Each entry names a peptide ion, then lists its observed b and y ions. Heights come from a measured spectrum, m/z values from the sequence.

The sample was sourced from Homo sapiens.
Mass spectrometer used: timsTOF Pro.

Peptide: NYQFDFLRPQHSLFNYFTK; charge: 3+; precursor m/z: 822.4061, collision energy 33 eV
248.160 49 y2
278.114 70 b2
406.172 43 b3
553.241 38 b4
668.267 44 b5
769.399 54 y12²⁺
815.336 37 b6
823.907 54 b13²⁺
825.941 16 y13²⁺
899.475 41 y14²⁺
932.488 43 y7
956.989 30 y15²⁺
1030.523 100 y16²⁺
1084.521 39 b8
1094.552 14 y17²⁺
1309.632 12 b10

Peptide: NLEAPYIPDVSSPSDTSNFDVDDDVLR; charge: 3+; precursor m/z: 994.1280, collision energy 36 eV
357.177 40 b3
387.271 52 y3
428.214 83 b4
688.330 51 b6
732.352 75 y6
755.836 45 y13²⁺
801.414 65 b7
831.421 31 y7
847.879 95 y15²⁺
891.395 49 y16²⁺
934.911 50 y17²⁺
946.448 61 y8
984.445 49 y18²⁺
1090.485 100 y20²⁺
1112.562 76 b10
1207.559 54 y10
1294.591 21 y11
1395.639 8 y12
1694.750 27 y15

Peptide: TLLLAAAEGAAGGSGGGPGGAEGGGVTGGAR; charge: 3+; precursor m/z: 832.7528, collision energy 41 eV
215.139 51 b2
303.178 43 y3
328.223 47 b3
360.199 34 y4
430.715 47 y10²⁺
441.307 35 b4
461.247 37 y5
512.344 43 b5
560.315 31 y6
571.781 100 y14²⁺
583.381 37 b6
600.292 50 y15²⁺
617.337 46 y7
628.803 34 y16²⁺
654.419 26 b7
657.313 54 y17²⁺
674.358 36 y8
731.379 21 y9
757.851 42 y20²⁺
783.461 31 b8
840.483 64 b9
857.399 43 y23²⁺
860.422 26 y10
931.459 29 y11
957.438 48 y25²⁺
982.557 28 b11
988.481 24 y12
1028.476 45 y27²⁺
1045.502 46 y13
1096.600 45 b13
1142.555 27 y14
1199.576 31 y15
1354.696 31 b17